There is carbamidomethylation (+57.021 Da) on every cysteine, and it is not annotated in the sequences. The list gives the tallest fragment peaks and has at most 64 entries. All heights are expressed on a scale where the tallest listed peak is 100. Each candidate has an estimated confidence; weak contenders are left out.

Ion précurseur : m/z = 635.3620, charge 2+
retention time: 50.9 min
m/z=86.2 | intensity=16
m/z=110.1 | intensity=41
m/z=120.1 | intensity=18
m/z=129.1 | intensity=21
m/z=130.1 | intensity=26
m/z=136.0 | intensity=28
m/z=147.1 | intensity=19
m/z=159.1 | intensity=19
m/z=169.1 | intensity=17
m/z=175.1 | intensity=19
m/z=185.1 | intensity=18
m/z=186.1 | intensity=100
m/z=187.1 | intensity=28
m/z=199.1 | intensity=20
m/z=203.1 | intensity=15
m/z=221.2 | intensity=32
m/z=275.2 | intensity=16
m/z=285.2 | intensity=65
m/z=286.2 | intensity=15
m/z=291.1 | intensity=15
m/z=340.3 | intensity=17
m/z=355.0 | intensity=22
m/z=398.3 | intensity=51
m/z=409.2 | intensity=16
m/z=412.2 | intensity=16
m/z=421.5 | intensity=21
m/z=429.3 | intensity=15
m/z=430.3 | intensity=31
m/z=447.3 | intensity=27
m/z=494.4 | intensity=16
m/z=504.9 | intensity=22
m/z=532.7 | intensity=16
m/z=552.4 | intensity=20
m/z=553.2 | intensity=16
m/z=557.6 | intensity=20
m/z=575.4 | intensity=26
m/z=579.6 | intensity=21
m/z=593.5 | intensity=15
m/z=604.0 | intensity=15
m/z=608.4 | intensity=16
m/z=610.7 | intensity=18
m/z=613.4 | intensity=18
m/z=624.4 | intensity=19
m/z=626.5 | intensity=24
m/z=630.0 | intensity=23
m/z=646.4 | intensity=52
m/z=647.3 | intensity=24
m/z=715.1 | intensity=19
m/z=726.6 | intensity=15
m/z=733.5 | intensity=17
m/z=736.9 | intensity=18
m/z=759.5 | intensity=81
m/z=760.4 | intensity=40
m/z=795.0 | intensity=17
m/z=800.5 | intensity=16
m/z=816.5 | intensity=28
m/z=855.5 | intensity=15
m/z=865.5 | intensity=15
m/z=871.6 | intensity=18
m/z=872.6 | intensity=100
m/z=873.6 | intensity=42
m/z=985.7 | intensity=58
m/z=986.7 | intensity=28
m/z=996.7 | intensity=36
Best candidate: ANVLLLAQQGDK
Chance of being right: 99%
Monoisotopic mass: 1268.7089 Da | Precursor error: +0.5 ppm | Intensity explained: 50% | Cleavages seen: 8 of 11 | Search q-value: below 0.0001 | Taxon: Toxoplasma gondii | Precursor neutral mass: 1268.709 Da | Stretches of unproven order: A1-N2, Q9-D11
Labelled peaks:
m/z=86.2 | intensity=16 | ion=immonium L/I
m/z=110.1 | intensity=41 | ion=?
m/z=120.1 | intensity=18 | ion=?
m/z=129.1 | intensity=21 | ion=y1-18
m/z=130.1 | intensity=26 | ion=?
m/z=136.0 | intensity=28 | ion=?
m/z=147.1 | intensity=19 | ion=y1
m/z=159.1 | intensity=19 | ion=?
m/z=169.1 | intensity=17 | ion=b2-17
m/z=175.1 | intensity=19 | ion=?
m/z=185.1 | intensity=18 | ion=?
m/z=186.1 | intensity=100 | ion=b2
m/z=187.1 | intensity=28 | ion=?
m/z=199.1 | intensity=20 | ion=?
m/z=203.1 | intensity=15 | ion=?
m/z=221.2 | intensity=32 | ion=?
m/z=275.2 | intensity=16 | ion=?
m/z=285.2 | intensity=65 | ion=b3
m/z=286.2 | intensity=15 | ion=?
m/z=291.1 | intensity=15 | ion=?
m/z=340.3 | intensity=17 | ion=?
m/z=355.0 | intensity=22 | ion=?
m/z=398.3 | intensity=51 | ion=b4
m/z=409.2 | intensity=16 | ion=?
m/z=412.2 | intensity=16 | ion=?
m/z=421.5 | intensity=21 | ion=?
m/z=429.3 | intensity=15 | ion=y4-18
m/z=430.3 | intensity=31 | ion=?
m/z=447.3 | intensity=27 | ion=y4
m/z=494.4 | intensity=16 | ion=b5-17
m/z=504.9 | intensity=22 | ion=?
m/z=532.7 | intensity=16 | ion=?
m/z=552.4 | intensity=20 | ion=?
m/z=553.2 | intensity=16 | ion=?
m/z=557.6 | intensity=20 | ion=?
m/z=575.4 | intensity=26 | ion=y5
m/z=579.6 | intensity=21 | ion=?
m/z=593.5 | intensity=15 | ion=?
m/z=604.0 | intensity=15 | ion=?
m/z=608.4 | intensity=16 | ion=?
m/z=610.7 | intensity=18 | ion=?
m/z=613.4 | intensity=18 | ion=?
m/z=624.4 | intensity=19 | ion=b6
m/z=626.5 | intensity=24 | ion=p-18^2
m/z=630.0 | intensity=23 | ion=?
m/z=646.4 | intensity=52 | ion=y6
m/z=647.3 | intensity=24 | ion=y6 isotope
m/z=715.1 | intensity=19 | ion=?
m/z=726.6 | intensity=15 | ion=?
m/z=733.5 | intensity=17 | ion=?
m/z=736.9 | intensity=18 | ion=?
m/z=759.5 | intensity=81 | ion=y7
m/z=760.4 | intensity=40 | ion=y7 isotope
m/z=795.0 | intensity=17 | ion=?
m/z=800.5 | intensity=16 | ion=?
m/z=816.5 | intensity=28 | ion=?
m/z=855.5 | intensity=15 | ion=y8-17
m/z=865.5 | intensity=15 | ion=?
m/z=871.6 | intensity=18 | ion=?
m/z=872.6 | intensity=100 | ion=y8
m/z=873.6 | intensity=42 | ion=y8 isotope
m/z=985.7 | intensity=58 | ion=y9
m/z=986.7 | intensity=28 | ion=y9 isotope
m/z=996.7 | intensity=36 | ion=?

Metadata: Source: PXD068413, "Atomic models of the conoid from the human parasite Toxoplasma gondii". Sample origin: Toxoplasma gondii. The proteins had been digested by trypsin. Mass spectrometer used: Orbitrap Eclipse. Low-resolution MS/MS; allow 0.5 m/z on fragment masses.